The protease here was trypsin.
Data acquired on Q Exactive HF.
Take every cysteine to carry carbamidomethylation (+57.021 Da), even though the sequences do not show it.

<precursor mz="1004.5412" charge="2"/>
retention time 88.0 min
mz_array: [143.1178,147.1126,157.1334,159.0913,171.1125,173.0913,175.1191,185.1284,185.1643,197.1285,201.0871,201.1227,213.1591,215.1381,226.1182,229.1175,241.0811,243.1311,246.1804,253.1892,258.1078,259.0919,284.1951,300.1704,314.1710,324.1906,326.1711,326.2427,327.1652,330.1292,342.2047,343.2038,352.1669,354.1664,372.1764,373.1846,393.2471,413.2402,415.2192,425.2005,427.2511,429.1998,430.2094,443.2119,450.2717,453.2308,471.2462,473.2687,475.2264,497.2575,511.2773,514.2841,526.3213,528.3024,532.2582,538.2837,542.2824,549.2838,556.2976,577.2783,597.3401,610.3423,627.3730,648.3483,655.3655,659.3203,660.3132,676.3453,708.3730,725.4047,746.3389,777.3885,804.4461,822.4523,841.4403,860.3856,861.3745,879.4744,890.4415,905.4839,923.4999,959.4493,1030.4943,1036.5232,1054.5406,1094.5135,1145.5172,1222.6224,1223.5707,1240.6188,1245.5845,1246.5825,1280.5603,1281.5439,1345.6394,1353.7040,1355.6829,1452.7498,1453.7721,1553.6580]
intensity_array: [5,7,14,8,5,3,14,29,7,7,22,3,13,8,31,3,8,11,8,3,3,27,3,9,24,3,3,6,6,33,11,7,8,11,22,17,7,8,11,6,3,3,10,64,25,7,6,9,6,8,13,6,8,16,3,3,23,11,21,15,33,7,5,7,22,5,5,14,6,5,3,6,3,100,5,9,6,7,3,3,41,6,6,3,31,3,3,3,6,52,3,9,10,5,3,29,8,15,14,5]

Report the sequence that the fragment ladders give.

Precursor m/z 1004.5412, charge 2+, neutral mass 2007.068 Da.

y-ion series, C-terminus onward, starting at 19.018 (water plus a proton):
y1 147.1126: +128.0948 = K
y2 246.1804: +99.0678 = V
y3 393.2471: +147.0667 = F
y4 450.2717: +57.0246 = G
y5 597.3401: +147.0684 = F
y6 725.4047: +128.0646 = Q
y7 822.4523: +97.0476 = P
y8 923.4999: +101.0476 = T
y9 1054.5406: +131.0407 = M
y10 1240.6188: +186.0782 = W
y11 1353.7040: +113.0852 = L/I
MH+ minus the last y ion: 654.37 = a gap (residues unknown)

b ladder (N-terminus first), start = proton (1.007):
b2 185.1284: +184.1211 = possibly A + L/I (order not shown)
b3 314.1710: +129.0426 = E
b4 443.2119: +129.0409 = E
b5 556.2976: +113.0857 = L/I
b6 655.3655: +99.0679 = V

Partial sequence: {184.1211}EELVLWMTPQFGFVK. Each L may be isoleucine.

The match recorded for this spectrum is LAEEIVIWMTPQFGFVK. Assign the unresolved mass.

LA accounts for the 184.1211 gap (calc. 184.121).
Peptide mass: 2007.054 Da (calculated).

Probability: 90%
Peak assignments:
m/z 822.4523: y7
m/z 443.2119: b4
m/z 1240.6188: y10
m/z 923.4999: y8
m/z 597.3401: y5
m/z 330.1292: int(AEE)
m/z 226.1182: int(PQ)
m/z 1054.5406: y9
m/z 185.1284: b2
m/z 1353.7040: y11
m/z 259.0919: int(EE)
m/z 450.2717: y4
m/z 314.1710: b3
m/z 372.1764: int(EEI)
m/z 655.3655: b6
m/z 201.0871: int(AE)
m/z 556.2976: b5
m/z 373.1846: int(PQF)
m/z 528.3024: a5
m/z 577.2783: int(PQFGF)
m/z 676.3453: int(PQFGFV)
m/z 157.1334: a2
m/z 213.1591: int(IV)
m/z 354.1664: int(EEI-H2O)
m/z 415.2192: a4
m/z 342.2047: int(EIV)
m/z 430.2094: int(PQFG)
m/z 300.1704: int(IW)
m/z 159.0913: Imm-W
m/z 241.0811: int(EE-H2O)
m/z 352.1669: int(FGF)
m/z 246.1804: y2
m/z 393.2471: y3
m/z 185.1643: int(IV-CO)
m/z 147.1126: y1
m/z 425.2005: b4-H2O
m/z 471.2462: int(EEIV)
m/z 326.2427: int(IVI)
m/z 327.1652: int(TPQ)
m/z 708.3730: y6-NH3
m/z 725.4047: y6
m/z 627.3730: a6
m/z 532.2582: int(IWMT)
m/z 324.1906: int(EIV-H2O)
m/z 1036.5232: y9-H2O
m/z 538.2837: b5-H2O
m/z 173.0913: int(AE-CO)
m/z 905.4839: y8-H2O